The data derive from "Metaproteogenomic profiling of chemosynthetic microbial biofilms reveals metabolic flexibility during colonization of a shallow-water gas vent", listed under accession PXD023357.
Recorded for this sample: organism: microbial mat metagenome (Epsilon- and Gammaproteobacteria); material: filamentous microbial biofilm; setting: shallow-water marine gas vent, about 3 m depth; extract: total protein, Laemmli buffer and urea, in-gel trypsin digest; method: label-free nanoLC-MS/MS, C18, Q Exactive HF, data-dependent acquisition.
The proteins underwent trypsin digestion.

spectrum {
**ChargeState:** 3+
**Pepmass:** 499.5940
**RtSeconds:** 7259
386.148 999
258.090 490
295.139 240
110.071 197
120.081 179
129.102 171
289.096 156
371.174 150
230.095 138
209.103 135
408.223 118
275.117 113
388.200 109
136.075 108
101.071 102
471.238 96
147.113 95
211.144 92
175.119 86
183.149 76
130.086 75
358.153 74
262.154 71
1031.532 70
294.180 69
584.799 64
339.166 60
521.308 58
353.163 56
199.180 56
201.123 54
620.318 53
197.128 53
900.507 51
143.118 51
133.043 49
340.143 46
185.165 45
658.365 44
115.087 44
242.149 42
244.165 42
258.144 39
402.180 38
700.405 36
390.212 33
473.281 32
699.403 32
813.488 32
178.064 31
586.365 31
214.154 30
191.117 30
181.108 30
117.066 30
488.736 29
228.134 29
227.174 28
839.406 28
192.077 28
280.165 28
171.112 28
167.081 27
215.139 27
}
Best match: SGIAHMLEHLNFK
Conf.: 0.99
Formula: C67H105N19O18S | Calculated monoisotopic mass: 1495.7606 Da | Precursor mass error: -0.3 ppm | Intensity explained: 25% | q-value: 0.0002
Peak assignments: y(1) at 147.113; y(2) at 294.180; y(3) at 408.223; y(4) at 521.308; y(5) at 658.365; y(8) at 1031.532; y(9)++ at 584.799; y(10)++ at 620.318; b(3) at 258.144; b(8) at 839.406; b(9)++ at 488.736; y(1)-H2O at 129.102; y(1)-NH3 at 130.086; y(3)-H2O at 390.212; a(2) at 117.066; internal-GIA at 242.149; internal-AHM at 340.143; immonium H at 110.071; immonium F at 120.081